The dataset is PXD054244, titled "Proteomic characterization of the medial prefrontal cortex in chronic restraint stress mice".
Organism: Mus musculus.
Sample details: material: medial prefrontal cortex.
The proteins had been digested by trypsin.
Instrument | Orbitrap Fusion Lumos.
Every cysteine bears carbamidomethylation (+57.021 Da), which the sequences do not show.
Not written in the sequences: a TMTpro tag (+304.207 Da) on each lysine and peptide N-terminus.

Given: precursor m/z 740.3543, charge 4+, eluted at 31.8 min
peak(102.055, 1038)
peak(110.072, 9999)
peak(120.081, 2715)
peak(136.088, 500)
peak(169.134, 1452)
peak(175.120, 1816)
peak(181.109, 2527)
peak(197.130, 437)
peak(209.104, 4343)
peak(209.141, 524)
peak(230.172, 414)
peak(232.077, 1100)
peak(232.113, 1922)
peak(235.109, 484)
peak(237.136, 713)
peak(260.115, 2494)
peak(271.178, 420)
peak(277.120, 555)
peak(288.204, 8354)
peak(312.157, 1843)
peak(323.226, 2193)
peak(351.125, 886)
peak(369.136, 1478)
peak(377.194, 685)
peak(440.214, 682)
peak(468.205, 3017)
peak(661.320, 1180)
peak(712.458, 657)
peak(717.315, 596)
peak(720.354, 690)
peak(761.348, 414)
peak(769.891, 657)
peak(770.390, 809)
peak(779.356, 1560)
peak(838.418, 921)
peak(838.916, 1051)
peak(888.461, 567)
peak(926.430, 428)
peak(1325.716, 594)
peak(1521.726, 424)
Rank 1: HACVPVDFEEVHVSSNADEEDIR
P(correct): 60%
Competing matches: another sequence or form (prob. 40%)
Neutral mass: 2957.388 Da
Explained peaks: imm(E) = 102.055, imm(H) = 110.072, imm(F) = 120.081, y1 = 175.120, y2-NH3 = 271.178, y2 = 288.204, internal PVD = 312.157, y5 = 661.320